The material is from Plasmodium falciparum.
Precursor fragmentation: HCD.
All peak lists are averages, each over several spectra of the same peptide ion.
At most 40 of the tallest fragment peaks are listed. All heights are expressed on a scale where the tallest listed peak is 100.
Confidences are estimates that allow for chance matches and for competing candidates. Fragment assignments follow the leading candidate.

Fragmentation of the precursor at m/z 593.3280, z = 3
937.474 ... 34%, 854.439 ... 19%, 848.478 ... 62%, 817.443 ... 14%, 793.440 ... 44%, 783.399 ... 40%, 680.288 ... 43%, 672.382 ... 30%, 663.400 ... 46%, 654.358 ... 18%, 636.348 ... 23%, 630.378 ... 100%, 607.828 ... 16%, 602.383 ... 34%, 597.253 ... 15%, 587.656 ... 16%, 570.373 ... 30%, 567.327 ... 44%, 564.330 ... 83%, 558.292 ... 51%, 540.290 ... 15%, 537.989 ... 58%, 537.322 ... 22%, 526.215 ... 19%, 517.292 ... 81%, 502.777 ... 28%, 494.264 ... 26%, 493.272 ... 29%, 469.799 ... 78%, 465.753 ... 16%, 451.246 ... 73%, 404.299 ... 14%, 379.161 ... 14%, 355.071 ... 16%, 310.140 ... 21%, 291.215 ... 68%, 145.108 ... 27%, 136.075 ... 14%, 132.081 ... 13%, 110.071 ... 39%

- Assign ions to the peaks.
  630.378 -> b5+, 564.330 -> y3+, 517.292 -> b4+, 451.246 -> y2+, 291.215 -> y1+, 848.478 -> y6+, 558.292 -> b9++, 663.400 -> y4+, 793.440 -> b6+, 110.071 -> imm(H), 602.383 -> a5+, 493.272 -> y7++, 145.108 -> intact tag, 494.264 -> b8++, 587.656 -> prec-NH3+++, 465.753 -> b7++, 607.828 -> b10++, 136.075 -> imm(Y)

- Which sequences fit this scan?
  - (itraq4)-ALMGLYHGQVLC(cam)K(itraq4), probability 99%

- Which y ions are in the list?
  y1, y2, y3, y4, y6 and y7.

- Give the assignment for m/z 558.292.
  Peak at m/z 558.292, assigned b9++: the first 9 residues (ALMGLYHGQ), charge 2+.